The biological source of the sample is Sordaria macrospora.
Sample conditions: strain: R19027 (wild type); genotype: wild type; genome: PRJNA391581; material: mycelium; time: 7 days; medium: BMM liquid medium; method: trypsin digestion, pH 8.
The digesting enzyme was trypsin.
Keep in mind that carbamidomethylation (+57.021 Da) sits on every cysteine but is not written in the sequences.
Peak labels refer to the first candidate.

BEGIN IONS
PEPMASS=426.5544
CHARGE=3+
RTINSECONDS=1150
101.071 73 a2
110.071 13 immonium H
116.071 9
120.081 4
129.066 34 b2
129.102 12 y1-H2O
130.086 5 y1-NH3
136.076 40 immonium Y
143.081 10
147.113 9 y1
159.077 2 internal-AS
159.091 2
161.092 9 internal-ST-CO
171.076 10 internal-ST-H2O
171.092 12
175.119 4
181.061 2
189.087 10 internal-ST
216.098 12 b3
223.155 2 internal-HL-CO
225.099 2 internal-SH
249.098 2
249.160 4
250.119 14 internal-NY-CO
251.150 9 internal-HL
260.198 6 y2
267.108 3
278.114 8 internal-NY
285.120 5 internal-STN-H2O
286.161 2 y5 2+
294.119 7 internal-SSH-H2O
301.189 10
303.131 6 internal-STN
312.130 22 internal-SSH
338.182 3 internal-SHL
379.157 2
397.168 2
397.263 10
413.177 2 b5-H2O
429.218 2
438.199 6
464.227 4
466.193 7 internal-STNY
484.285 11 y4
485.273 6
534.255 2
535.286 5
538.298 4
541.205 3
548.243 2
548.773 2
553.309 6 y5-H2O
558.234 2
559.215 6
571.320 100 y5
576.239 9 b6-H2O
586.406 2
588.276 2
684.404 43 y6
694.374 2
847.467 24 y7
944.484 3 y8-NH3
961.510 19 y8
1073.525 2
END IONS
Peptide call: GASTNYISSHLK (99%)
Molecular formula: C55H88N16O19; Mass error: +0.2 ppm; Intensity explained: 81%; Cleavages seen: 9 of 11; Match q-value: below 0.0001; Taxon: Sordaria macrospora; Neutral mass: 1276.641 Da; Termini: one end was not made by the enzyme